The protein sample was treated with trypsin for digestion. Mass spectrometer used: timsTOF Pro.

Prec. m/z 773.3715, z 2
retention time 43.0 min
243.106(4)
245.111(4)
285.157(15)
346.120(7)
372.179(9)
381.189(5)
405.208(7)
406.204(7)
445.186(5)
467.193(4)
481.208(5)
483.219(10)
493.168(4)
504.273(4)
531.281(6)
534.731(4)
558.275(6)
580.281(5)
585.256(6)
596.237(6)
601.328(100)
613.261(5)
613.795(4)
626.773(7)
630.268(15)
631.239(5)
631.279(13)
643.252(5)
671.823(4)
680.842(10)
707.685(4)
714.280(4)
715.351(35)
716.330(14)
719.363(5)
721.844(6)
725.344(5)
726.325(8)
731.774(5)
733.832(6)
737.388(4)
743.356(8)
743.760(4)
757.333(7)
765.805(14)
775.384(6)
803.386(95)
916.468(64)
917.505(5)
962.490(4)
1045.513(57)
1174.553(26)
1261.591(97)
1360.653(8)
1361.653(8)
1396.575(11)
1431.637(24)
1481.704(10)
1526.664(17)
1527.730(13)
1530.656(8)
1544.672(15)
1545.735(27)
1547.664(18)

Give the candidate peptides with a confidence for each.
#1 NAVSEEISDPVTER, very high, 99%

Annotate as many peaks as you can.
y_5 = 601.328, y_11 = 1261.591, y_7 = 803.386, y_8 = 916.468, y_9 = 1045.513, precursor = 1545.735, y_10 = 1174.553, b_6 = 630.268, b_3 = 285.157, y_12++ = 680.842, b_5-H2O = 483.219, b_7 = 743.356, b_7-NH3 = 726.325, y_12 iso1 = 1361.653, y_12 = 1360.653, y_3 = 405.208, b_7-H2O = 725.344, y_12-H2O++ = 671.823, y_4 = 504.273

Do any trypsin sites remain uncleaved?
No site was missed.

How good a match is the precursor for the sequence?
The calculated m/z equals 773.3732; accordingly, the error equals -2.2 ppm.

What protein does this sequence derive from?
Uncharacterized protein LOC122135912 isoform X1 (LOC122135912, A0A9Q9VYF0, Cyprinus carpio), residues 191 to 204 (other genes whose proteins hold it: 6).